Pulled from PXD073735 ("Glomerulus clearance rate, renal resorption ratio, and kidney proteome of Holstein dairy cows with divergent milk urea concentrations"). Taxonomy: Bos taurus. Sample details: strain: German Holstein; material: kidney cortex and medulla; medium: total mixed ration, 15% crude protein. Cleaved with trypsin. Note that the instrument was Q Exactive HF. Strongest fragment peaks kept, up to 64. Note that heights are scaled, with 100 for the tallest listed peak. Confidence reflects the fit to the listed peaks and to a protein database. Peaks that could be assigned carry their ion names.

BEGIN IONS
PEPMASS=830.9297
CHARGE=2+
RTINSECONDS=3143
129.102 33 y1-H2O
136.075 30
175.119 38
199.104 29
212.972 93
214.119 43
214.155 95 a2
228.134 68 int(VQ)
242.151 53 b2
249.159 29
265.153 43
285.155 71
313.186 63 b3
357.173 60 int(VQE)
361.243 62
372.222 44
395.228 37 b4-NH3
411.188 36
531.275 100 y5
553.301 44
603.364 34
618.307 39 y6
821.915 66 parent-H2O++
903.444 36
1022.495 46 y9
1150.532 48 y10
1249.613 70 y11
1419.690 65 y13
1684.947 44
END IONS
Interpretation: QIAVVQEQFSPSAEK
Conf.: confident
PTMs: none | Formula: C73H117N19O25 | Calculated monoisotopic mass: 1659.8468 Da | Error: -1.2 ppm | Backbone bonds with an ion: 7 of 14